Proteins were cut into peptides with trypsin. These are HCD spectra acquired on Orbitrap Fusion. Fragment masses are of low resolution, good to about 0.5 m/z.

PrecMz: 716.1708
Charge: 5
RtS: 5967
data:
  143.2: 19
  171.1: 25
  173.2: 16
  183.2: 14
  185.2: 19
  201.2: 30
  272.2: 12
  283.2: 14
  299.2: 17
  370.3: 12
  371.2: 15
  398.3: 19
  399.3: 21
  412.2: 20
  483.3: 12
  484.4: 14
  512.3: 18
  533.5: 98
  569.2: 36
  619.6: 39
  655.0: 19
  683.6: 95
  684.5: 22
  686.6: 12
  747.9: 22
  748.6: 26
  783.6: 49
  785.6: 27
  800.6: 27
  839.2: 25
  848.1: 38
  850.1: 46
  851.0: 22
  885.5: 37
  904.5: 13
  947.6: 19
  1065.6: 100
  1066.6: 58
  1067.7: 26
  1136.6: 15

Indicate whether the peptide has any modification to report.
No, nothing to report.

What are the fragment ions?
399.3,y3 +HSR
512.3,y4 +L
1065.6,y9
533.5,y9++
1136.6,y10 +A
569.2,y10++
619.6,y11++ +T
655.0,y12++ +A
683.6,y13++ +G
747.9,y14++ +E
783.6,y15++ +A
848.1,y16++ +E
904.5,y17++ +I
171.1,b2 +VA
299.2,b4 +AG
398.3,b5 +V
785.6,b16++
850.1,b17++ +E
885.5,b18++ +A
143.2,a2
370.3,a5
483.3,a6
1066.6,y9 iso1

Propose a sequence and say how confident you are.
VAAGVLCELAQDKEAAEAIEAEGATAPLTELLHSR
Probability: 99%